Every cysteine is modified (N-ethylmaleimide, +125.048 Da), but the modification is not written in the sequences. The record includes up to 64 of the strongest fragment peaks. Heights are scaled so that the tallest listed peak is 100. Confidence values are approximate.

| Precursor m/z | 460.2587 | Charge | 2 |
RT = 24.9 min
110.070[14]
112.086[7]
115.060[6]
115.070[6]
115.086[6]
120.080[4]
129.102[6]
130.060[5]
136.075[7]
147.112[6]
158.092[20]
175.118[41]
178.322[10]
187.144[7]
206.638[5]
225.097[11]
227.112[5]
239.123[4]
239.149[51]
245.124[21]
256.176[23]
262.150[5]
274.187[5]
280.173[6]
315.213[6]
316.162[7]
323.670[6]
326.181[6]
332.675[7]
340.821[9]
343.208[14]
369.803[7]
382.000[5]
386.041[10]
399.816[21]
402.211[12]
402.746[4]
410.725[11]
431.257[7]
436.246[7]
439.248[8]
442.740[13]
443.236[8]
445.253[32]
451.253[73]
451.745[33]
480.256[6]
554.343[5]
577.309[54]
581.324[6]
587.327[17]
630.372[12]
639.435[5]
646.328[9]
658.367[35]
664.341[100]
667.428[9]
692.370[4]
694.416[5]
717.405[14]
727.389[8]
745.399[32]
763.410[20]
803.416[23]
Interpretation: VRSPFASR
Confidence: firm
PTMs: none | Theoretical neutral mass: 918.5035 Da | Precursor mass error: -0.8 ppm | Share of listed intensity explained: 69% | Backbone bonds with an ion: 7 of 7 | Protein's organism: Rhodotorula toruloides | Measured neutral mass: 918.503 Da | Residues whose order the peaks leave open: none
Assignments: y6+ = 664.341, prec-H2O++ = 451.253, y5+ = 577.309, b2-NH3+ = 239.149, y1+ = 175.118, b6+ = 658.367, prec-NH3++ = 451.745, b7+ = 745.399, b2+ = 256.176, y7-NH3+ = 803.416, y2-NH3+ = 245.124, y1-NH3+ = 158.092, b5+ = 587.327, a7+ = 717.405, b3+ = 343.208, a6+ = 630.372, y7-NH3++ = 402.211, y7++ = 410.725, y6-H2O+ = 646.328, b7-H2O+ = 727.389, y3-NH3+ = 316.162, y6++ = 332.675, imm. R-NH3 = 112.086, b3-NH3+ = 326.181, y6-H2O++ = 323.670, a3+ = 315.213, y4+ = 480.256, y2+ = 262.150, imm. F = 120.080

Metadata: The study's record names Yarrowia lipolytica and Rhodotorula toruloides. Sample conditions: strain: IFO0880; material: cells; method: label-free data-dependent acquisition, Orbitrap Fusion Lumos. enzyme=trypsin. The method of fragmentation was HCD.